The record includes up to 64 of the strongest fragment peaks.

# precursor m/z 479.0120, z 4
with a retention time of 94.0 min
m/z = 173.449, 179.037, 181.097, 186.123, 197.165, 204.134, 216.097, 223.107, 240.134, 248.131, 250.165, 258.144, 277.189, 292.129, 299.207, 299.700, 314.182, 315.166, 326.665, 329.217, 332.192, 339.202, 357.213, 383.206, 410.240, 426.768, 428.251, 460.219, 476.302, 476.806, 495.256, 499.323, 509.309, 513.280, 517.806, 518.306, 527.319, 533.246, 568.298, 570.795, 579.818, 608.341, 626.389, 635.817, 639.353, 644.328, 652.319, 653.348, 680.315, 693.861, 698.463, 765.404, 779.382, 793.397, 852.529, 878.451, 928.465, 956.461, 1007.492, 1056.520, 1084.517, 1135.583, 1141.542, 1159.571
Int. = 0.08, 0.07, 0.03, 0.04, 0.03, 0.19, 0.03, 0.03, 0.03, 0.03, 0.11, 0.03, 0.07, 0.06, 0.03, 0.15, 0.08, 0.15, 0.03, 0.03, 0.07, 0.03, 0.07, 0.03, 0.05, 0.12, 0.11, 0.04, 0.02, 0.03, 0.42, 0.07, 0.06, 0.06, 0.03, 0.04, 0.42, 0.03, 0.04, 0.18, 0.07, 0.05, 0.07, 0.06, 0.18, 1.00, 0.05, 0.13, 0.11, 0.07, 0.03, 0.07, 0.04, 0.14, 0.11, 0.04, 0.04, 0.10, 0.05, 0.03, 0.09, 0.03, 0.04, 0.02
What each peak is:
204.134 → y2
332.192 → y3
495.256 → y4
248.131 → y4^2
608.341 → y5
513.280 → y9^2
570.795 → y10^2
644.328 → y11^2
693.861 → y12^2
299.207 → b3
428.251 → b4
527.319 → b5
626.389 → b6
579.818 → b11^2
653.348 → b12^2
186.123 → y2-H2O
314.182 → y3-H2O
315.166 → y3-NH3
635.817 → y11-NH3^2
410.240 → b4-H2O
509.309 → b5-H2O
499.323 → a5
240.134 → internal KE-H2O
258.144 → internal KE
292.129 → internal YQ
339.202 → internal KEV-H2O
357.213 → internal KEV
Candidates, best first:
1) GIKEVVFDRGGFIYQGK (secure)
PTMs: none | Molecular formula: C89H137N23O24 | Error: -0.9 ppm | Explained intensity: 63%

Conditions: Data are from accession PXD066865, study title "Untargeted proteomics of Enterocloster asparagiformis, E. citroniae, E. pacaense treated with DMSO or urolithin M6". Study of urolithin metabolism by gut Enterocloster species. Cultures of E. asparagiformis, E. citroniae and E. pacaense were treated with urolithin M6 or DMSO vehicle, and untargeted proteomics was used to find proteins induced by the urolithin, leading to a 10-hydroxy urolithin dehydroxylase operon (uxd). Sample details: material: cell lysate; treatment: vehicle (DMSO); time: 4 h. Proteolytic enzyme: trypsin. The instrument used was Orbitrap Fusion.